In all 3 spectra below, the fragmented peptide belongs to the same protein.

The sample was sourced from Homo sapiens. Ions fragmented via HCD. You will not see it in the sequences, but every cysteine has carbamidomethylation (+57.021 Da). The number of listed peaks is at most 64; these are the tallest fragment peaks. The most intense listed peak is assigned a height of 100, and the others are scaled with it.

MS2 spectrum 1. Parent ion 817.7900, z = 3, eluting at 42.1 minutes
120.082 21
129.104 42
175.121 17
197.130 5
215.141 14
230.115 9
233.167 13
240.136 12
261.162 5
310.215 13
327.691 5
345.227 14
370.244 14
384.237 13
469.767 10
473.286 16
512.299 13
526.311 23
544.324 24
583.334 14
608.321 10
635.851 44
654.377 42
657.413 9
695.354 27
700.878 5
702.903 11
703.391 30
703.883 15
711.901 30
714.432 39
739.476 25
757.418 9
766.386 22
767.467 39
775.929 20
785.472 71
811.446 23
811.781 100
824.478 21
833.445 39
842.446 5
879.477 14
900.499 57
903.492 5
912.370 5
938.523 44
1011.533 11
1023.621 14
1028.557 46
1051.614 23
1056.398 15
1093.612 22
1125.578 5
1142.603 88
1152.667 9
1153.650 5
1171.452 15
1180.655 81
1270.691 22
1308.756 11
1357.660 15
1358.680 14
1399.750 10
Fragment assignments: 175.121 [y1], 230.115 [a2], 345.227 [y3], 473.286 [y4], 544.324 [y5], 635.851 [y12(2+)], 657.413 [y6], 703.391 [b13-H2O(2+)], 703.883 [b13-NH3(2+)], 714.432 [y7], 775.929 [y15-H2O(2+)], 785.472 [y8], 811.781 [prec-H2O(3+)], 900.499 [y9], 1011.533 [y10-NH3], 1028.557 [y10], 1125.578 [y11-NH3], 1142.603 [y11], 1153.650 [y22-NH3(2+)], 1270.691 [y12]
First choice: QEELGKVVIQGKNQDAGLAQGLR (99%)

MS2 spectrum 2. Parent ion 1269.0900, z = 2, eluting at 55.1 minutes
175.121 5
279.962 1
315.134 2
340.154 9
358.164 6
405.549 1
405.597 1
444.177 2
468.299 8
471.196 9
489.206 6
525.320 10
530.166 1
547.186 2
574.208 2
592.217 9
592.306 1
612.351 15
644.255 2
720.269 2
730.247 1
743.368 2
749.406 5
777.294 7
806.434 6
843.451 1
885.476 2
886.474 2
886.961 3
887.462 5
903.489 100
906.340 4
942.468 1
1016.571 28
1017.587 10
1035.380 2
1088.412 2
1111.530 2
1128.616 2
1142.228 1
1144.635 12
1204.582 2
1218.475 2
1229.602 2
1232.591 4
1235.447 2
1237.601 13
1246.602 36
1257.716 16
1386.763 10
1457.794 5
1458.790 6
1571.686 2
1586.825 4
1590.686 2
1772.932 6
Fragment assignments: 175.121 [y1], 315.134 [internal QGE], 444.177 [internal QGEE], 468.299 [y4], 525.320 [y5], 612.351 [y6], 749.406 [y7], 806.434 [y8], 885.476 [y9-H2O], 886.474 [y9-H2O+i], 886.961 [y17(2+)], 887.462 [y17(2+)+i], 903.489 [y9], 942.468 [y18-NH3(2+)], 1016.571 [y10], 1144.635 [y11], 1257.716 [y12], 1386.763 [y13], 1457.794 [y14], 1458.790 [y14+i], 1586.825 [y15]
First choice: LESM(+15.99)CQGEEAELQLPGHSGPPVR (90%)

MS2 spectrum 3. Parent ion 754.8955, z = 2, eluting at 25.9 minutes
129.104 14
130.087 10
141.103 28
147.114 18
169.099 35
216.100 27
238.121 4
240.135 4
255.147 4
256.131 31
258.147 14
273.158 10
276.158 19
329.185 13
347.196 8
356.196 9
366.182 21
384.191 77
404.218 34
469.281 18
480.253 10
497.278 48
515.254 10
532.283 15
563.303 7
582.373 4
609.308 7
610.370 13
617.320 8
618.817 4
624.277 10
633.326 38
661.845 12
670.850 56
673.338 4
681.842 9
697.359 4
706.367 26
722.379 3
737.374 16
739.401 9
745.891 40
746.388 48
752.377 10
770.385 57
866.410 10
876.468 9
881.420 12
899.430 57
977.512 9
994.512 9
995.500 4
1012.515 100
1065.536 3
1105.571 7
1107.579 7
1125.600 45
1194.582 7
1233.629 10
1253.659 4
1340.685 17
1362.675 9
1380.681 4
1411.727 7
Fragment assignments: 129.104 [y1-H2O], 130.087 [y1-NH3], 141.103 [a2], 147.114 [y1], 169.099 [b2], 216.100 [internal SQ], 238.121 [b3-H2O], 256.131 [b3], 258.147 [y2-H2O], 276.158 [y2], 329.185 [y3-H2O], 347.196 [y3], 356.196 [a4], 366.182 [b4-H2O], 384.191 [b4], 404.218 [y4], 469.281 [a5], 480.253 [b5-NH3], 497.278 [b5], 515.254 [y5-NH3], 563.303 [y10(2+)], 617.320 [b12(2+)], 618.817 [y11-NH3(2+)], 633.326 [y6], 661.845 [y12-H2O(2+)], 670.850 [y12(2+)], 681.842 [b13(2+)], 697.359 [y13-H2O(2+)], 706.367 [y13(2+)], 722.379 [b7-NH3], 739.401 [b7], 745.891 [prec-H2O(2+)], 746.388 [prec-NH3(2+)], 752.377 [y7-H2O], 770.385 [y7], 876.468 [b8], 881.420 [y8-H2O], 899.430 [y8], 977.512 [b9], 994.512 [y9-H2O], 1012.515 [y9], 1105.571 [b10], 1107.579 [y10-H2O], 1125.600 [y10], 1233.629 [b12], 1253.659 [y11], 1340.685 [y12], 1362.675 [b13], 1411.727 [y13]
First choice: PASQILEHTQGAEK (99%)

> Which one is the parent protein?
FK506-binding protein-like (FKBPL, Q9UIM3).

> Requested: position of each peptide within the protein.
PASQILEHTQGAEK (55-68), LESMCQGEEAELQLPGHSGPPVR (164-186), QEELGKVVIQGKNQDAGLAQGLR (323-345).

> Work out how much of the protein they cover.
Out of 349 residues, 60; that is 17%.